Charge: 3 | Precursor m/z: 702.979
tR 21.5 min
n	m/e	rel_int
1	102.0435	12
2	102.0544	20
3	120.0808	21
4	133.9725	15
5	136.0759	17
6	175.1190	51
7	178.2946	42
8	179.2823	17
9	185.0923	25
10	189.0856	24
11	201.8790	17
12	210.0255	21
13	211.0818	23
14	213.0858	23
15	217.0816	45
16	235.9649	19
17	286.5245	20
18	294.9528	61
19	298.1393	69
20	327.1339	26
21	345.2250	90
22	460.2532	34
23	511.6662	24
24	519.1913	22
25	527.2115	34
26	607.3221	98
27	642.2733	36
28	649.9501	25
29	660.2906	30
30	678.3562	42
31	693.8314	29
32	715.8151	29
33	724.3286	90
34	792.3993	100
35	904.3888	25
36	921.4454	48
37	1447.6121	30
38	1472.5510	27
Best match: DTVDGTAPDGEQENAFDGLR (0.90)
PTMs: none
Chemical formula: C86H131N25O37
Intensity explained: 66%
Bonds covered: 9 of 19
Observed mass: 2105.915 Da
Peaks accounted for: 102.0544 imm E | 120.0808 imm F | 175.1190 y1 | 185.0923 internal PD-CO | 189.0856 a2 | 213.0858 internal PD | 217.0816 b2 | 298.1393 b3-H2O | 345.2250 y3 | 460.2532 y4 | 527.2115 internal PDGEQ | 607.3221 y5 | 642.2733 b7-H2O | 660.2906 b7 | 678.3562 y6 | 715.8151 y13-NH3++ | 724.3286 y13++ | 792.3993 y7 | 921.4454 y8

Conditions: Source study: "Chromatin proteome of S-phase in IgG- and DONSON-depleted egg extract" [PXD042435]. Sample organism: Xenopus laevis. Recorded for this sample: material: egg extract replicating chromatin; fraction: band 02. Peptides were produced with trypsin as the protease. The mass spectrometer used for acquisition was Orbitrap Fusion Lumos.